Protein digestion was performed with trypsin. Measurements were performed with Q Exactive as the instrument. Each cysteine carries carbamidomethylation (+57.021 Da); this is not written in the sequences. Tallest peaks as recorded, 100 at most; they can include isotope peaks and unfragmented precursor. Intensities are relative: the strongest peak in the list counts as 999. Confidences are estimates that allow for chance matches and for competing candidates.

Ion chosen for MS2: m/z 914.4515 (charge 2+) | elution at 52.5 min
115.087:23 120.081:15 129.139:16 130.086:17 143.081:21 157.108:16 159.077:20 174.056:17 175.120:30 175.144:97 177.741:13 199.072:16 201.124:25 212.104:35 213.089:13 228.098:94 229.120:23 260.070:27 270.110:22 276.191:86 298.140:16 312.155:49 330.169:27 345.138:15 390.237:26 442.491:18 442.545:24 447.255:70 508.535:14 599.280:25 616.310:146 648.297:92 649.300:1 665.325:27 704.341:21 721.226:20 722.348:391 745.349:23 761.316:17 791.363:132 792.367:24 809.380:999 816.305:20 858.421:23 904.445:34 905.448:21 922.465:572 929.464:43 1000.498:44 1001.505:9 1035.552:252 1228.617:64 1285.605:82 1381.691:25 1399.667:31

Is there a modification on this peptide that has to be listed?
No, none to report.

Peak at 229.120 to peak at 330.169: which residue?
The spacing of 101.049 matches threonine (T), whose residue mass is 101.048.

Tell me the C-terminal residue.
Arginine [R].

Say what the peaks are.
175.120: y1
616.310: y5
745.349: y6
858.421: y7
929.464: y8
1000.498: y9
1228.617: y11
1285.605: y12
1399.667: y13
229.120: b2
330.169: b3
157.108: y1-H2O
599.280: y5-NH3
312.155: b3-H2O
201.124: a2
1001.505: y9 13C

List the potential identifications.
IDTVNGPMAALEPSEQR
Assignment confidence: 0.99

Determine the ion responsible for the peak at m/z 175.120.
m/z 175.120 is identified as y1, representing the last residue (R), charge 1+.

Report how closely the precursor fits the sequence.
Taking 914.4489 as the calculated m/z, the error equals +2.8 ppm.

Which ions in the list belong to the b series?
b2 and b3.